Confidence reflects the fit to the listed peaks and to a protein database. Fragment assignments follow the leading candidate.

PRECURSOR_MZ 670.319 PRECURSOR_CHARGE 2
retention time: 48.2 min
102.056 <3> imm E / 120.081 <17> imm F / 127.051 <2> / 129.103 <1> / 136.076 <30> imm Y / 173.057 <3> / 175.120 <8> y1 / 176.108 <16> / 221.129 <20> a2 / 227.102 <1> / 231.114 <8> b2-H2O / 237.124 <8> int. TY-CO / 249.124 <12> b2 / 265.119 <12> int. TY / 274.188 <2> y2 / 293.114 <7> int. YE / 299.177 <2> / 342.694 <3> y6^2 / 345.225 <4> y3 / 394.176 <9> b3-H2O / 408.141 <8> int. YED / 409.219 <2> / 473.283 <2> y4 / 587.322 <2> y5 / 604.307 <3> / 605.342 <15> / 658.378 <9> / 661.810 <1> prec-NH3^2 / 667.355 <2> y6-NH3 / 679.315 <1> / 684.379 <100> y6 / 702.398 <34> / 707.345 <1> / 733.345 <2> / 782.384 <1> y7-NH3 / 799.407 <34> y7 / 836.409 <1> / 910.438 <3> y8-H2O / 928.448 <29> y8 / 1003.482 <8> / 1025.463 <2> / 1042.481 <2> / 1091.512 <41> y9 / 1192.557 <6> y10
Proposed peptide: FTYEDPNQAVR
Probability: 99%
Next best: none
Calculated mass: 1338.6204 Da; Explained intensity: 78%; Cleavages seen: 10 of 10; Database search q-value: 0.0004; Organism: Homo sapiens; Neutral mass: 1338.623 Da; Residues the ladder does not order: none

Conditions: Species: Homo sapiens. Recorded for this sample: extract: MHC class I immunoprecipitated peptides. Digestion protocol: none (no protease). Acquisition instrument: orbitrap.